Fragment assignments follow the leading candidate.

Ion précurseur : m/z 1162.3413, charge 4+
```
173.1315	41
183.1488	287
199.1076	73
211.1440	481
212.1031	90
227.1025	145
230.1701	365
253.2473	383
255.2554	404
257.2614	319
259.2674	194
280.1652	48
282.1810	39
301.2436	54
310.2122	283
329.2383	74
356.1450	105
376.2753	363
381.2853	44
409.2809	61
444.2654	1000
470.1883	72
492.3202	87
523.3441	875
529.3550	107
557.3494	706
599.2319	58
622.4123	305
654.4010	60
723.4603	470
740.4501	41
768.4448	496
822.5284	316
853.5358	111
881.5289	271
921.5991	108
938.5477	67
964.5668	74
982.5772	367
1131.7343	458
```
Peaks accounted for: int. IP-CO 183.1488, int. TP 199.1076, int. IP 211.1440, int. PN 212.1031, int. PE 227.1025, intact tag 230.1701, a1 301.2436, int. PLV 310.2122, b1 329.2383, int. PEE 356.1450, y1 376.2753, int. PLVV 409.2809, b2 444.2654, int. PEEN 470.1883, y2 523.3441, a3 529.3550, b3 557.3494, int. PEENE 599.2319, y3 622.4123, b4 654.4010, y4 723.4603, a5 740.4501, b5 768.4448, y5 822.5284, a6 853.5358, b6 881.5289, y6 921.5991, b7-H2O 964.5668, b7 982.5772, y8 1131.7343
Match: (tmt)-VDIPNITPEENEGDDADDNEK(tmt)NDTESSIPLVVTVFK(tmt)
Confidence: probable, 90%
Competing matches: none found
Calculated monoisotopic mass: 4645.3379 Da
Matched intensity: 84%
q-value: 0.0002
Source protein: Mitochondrial glycoprotein (KIW84_034391, A0A9D4XZC5)
Residues: 123-158
Neutral mass: 4645.336 Da
Stretches of unproven order: P8-I28, P29-L30

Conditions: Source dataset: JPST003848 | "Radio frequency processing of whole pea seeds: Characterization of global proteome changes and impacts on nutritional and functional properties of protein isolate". Material from Lathyrus oleraceus subsp. oleraceus was analysed. Protease: trypsin. These spectra were measured on Q Exactive.